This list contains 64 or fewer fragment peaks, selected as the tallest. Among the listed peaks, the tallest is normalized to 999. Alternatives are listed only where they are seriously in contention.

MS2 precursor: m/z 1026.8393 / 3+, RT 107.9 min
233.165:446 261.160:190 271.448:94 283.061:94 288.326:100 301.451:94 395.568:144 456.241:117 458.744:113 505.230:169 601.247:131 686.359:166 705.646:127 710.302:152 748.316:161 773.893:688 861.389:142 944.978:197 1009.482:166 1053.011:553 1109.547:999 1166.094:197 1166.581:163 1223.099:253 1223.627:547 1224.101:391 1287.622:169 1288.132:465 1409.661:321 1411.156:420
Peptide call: IFDEENILSELNDPLREEIVNFNC(+57.02)R (confidence 90%)
PTMs: carbamidomethylation on C24
Formula: C133H208N36O46S
Calculated monoisotopic mass: 3077.4764 Da
Error: +6.4 ppm
Explained intensity: 68%
Cleavages seen: 10 of 24
Taxon: Mus musculus
Precursor neutral mass: 3077.496 Da
Residues whose order the peaks leave open: I1-F2, D3-E4, L11-D13, P14-V20, N21-R25
Peak assignments: a2 = 233.165 | b2 = 261.160 | internal EIVN = 456.241 | b4 = 505.230 | y5 = 710.302 | b6 = 748.316 | y12^2 = 773.893 | b7 = 861.389 | y15^2 = 944.978 | y16^2 = 1009.482 | y17^2 = 1053.011 | y18^2 = 1109.547 | y19^2 = 1166.094 | y20^2 = 1223.099 | y21^2 = 1287.622 | y21^2 iso1 = 1288.132 | y23^2 = 1409.661

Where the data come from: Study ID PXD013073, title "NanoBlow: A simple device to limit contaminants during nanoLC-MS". Biological source: Mus musculus. Digested with trypsin. How were the spectra acquired? On Q Exactive, using HCD.